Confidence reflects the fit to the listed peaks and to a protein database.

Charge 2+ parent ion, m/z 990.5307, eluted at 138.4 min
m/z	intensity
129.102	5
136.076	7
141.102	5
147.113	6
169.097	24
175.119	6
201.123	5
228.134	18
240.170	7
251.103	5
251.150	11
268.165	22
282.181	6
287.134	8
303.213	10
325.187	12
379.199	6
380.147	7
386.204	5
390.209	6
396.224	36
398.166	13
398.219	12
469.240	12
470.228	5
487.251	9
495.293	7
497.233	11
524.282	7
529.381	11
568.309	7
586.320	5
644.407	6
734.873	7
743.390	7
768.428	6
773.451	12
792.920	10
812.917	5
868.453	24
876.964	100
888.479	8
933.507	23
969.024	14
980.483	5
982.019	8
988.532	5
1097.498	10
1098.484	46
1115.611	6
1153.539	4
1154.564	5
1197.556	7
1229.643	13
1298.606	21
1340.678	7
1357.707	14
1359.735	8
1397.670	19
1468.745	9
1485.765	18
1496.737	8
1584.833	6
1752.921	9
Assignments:
129.102	y1-H2O
141.102	int. PA-CO
147.113	y1
169.097	int. PA
228.134	b2
268.165	int. PAV
282.181	int. LPA
303.213	y2
325.187	b3
396.224	b4
495.293	b5
524.282	int. PAVQQ
529.381	y4
644.407	y5
734.873	y12-NH3++
743.390	y12++
773.451	y6
792.920	y13++
868.453	y15-NH3++
876.964	y15++
888.479	y7
933.507	y16++
982.019	precursor-NH3++
1115.611	y9
1229.643	y10
1340.678	y11-NH3
1357.707	y11
1468.745	y12-NH3
1485.765	y12
1584.833	y13
1752.921	y15
ID: [Carbamyl]-ALPAVQQNNLDEDLIRK - 90%
Monoisotopic mass: 1979.0436 Da
Error: +1.6 ppm
Explained intensity: 59%
Backbone bonds with an ion: 14 of 16
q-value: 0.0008
Source protein: Ubiquitin-like modifier-activating enzyme 1 (UBA1, P22314)
Observed mass: 1979.047 Da
Residues the ladder does not order: N9-L10

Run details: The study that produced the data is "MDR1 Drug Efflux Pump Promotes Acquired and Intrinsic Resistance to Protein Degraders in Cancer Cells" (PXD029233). Sampled organism(s): Homo sapiens. Recorded for this sample: strain: SUM159; material: cancer cells; resistance: MZ1-resistant; extract: total proteome. Proteins were subjected to digestion with trypsin. The method of fragmentation was HCD.